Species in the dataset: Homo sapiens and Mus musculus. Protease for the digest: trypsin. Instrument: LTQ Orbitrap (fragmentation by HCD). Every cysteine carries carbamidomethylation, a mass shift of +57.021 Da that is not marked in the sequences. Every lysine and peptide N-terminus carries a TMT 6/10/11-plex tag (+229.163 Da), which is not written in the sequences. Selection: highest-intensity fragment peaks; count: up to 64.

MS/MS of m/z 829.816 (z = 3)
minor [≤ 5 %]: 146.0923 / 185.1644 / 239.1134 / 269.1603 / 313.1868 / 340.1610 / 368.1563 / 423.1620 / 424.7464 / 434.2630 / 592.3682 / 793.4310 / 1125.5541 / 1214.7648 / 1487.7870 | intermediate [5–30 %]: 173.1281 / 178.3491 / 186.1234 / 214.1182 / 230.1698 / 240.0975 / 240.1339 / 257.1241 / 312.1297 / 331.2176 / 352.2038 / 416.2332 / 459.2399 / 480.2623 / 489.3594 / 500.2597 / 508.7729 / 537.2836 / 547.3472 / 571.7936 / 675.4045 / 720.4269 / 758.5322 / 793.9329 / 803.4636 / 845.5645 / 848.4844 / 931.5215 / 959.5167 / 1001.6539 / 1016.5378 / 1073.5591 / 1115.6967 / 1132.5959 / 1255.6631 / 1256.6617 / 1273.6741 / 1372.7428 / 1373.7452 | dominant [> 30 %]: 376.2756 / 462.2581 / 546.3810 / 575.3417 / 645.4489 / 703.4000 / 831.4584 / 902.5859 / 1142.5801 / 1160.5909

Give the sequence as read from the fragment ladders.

Precursor at m/z 829.816 and 3+, hence neutral mass 2486.426 Da.

y-ion series, C-terminus onward, starting at 19.018 (water plus a proton):
y1 376.2756: +357.2578 = K(+229.16)
y2 489.3594: +113.0838 = L/I
y3 546.3810: +57.0216 = G
y4 645.4489: +99.0679 = V
y5 758.5322: +113.0833 = L/I
y6 845.5645: +87.0323 = S
y7 902.5859: +57.0214 = G
y8 1001.6539: +99.0680 = V
y9 1115.6967: +114.0428 = N
y10 1214.7648: +99.0681 = V
From the final y ion to the whole peptide (MH+): 1272.67 = a stretch that the mass alone does not identify

Reading from the N-terminal end, the b series starts at a proton (1.007):
b1 331.2176: +330.2103 = T with the terminal +229.16
b2 462.2581: +131.0405 = M
b3 575.3417: +113.0836 = L/I
b4 703.4000: +128.0583 = Q
b5 831.4584: +128.0584 = Q
b6 959.5167: +128.0583 = Q
b7 1016.5378: +57.0211 = G
b8 1073.5591: +57.0213 = G
b9 1160.5909: +87.0318 = S
b10 1273.6741: +113.0832 = L/I
b11 1372.7428: +99.0687 = V

The peptide that matches is TMIQQQGGSIVNVGSIVGLK, with a calculated mass of 2486.430 Da. The steps do not tell L from I, so the letters chosen there are not shown by the ladders.

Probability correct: 99%
Assignments:
376.2756 y1
489.3594 y2
546.3810 y3
645.4489 y4
758.5322 y5
845.5645 y6
902.5859 y7
1001.6539 y8
1115.6967 y9
1214.7648 y10
331.2176 b1
462.2581 b2
575.3417 b3
703.4000 b4
831.4584 b5
959.5167 b6
1016.5378 b7
1073.5591 b8
1160.5909 b9
1273.6741 b10
1372.7428 b11
1142.5801 b9-H2O
1255.6631 b10-H2O
434.2630 a2
547.3472 a3
675.4045 a4
803.4636 a5
931.5215 a6
1132.5959 a9
186.1234 int. VN-CO
214.1182 int. VN
257.1241 int. QQ
313.1868 int. VNV
230.1698 cleaved tag
1256.6617 b10-H2O iso1
1373.7452 b11 iso1